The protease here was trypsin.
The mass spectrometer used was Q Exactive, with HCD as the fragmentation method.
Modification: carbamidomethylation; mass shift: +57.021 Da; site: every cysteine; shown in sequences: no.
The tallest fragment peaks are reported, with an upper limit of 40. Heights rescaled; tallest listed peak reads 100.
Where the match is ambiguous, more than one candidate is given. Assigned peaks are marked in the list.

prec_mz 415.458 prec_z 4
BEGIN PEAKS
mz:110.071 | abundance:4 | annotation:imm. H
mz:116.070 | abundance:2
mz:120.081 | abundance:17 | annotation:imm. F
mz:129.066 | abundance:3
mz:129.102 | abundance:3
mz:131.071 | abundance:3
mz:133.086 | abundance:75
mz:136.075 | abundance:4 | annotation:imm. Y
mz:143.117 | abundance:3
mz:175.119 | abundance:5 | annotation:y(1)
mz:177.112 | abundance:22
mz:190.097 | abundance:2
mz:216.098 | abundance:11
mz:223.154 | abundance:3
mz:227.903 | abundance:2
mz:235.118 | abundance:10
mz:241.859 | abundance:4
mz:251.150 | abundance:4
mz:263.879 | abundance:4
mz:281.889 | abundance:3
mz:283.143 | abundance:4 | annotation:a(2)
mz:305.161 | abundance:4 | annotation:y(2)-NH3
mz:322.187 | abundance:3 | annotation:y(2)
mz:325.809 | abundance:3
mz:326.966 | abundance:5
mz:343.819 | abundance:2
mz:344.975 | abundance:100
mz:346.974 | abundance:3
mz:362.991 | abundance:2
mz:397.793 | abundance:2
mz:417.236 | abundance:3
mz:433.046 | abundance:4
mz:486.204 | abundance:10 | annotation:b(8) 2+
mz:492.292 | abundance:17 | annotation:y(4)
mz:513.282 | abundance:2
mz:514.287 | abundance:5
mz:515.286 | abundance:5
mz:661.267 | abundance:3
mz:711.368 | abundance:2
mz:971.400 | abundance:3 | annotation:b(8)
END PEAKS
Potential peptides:
  FYDHHGVDPVGIFR (confidence 0.90)
Modified residues: none
Share of listed intensity explained: 19%
Backbone bonds with an ion: 4 of 13